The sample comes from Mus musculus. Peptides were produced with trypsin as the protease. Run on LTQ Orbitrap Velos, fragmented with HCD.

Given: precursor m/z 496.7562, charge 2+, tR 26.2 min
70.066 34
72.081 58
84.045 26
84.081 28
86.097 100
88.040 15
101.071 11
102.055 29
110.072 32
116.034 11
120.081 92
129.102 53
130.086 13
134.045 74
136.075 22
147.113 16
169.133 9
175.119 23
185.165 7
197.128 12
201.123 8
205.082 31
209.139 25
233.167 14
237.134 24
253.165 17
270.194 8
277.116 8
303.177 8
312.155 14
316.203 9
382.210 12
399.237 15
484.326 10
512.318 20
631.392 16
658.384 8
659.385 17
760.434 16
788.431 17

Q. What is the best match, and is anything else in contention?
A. LRELFEAD (firm)

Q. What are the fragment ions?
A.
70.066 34 none
72.081 58 none
84.045 26 immonium E-H2O
84.081 28 none
86.097 100 immonium L/I
88.040 15 immonium D
101.071 11 none
102.055 29 immonium E
110.072 32 none
116.034 11 y1-H2O
120.081 92 immonium F
129.102 53 none
130.086 13 none
134.045 74 y1
136.075 22 none
147.113 16 none
169.133 9 none
175.119 23 none
185.165 7 none
197.128 12 none
201.123 8 none
205.082 31 y2
209.139 25 none
233.167 14 none
237.134 24 none
253.165 17 b2-NH3
270.194 8 b2
277.116 8 FE internal
303.177 8 none
312.155 14 none
316.203 9 none
382.210 12 b3-NH3
399.237 15 b3
484.326 10 a4
512.318 20 b4
631.392 16 a5
658.384 8 none
659.385 17 b5
760.434 16 a6
788.431 17 b6

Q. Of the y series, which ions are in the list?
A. y1 and y2.

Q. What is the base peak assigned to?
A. m/z 86.097 corresponds to immonium L/I, i.e. the immonium ion of leucine or isoleucine.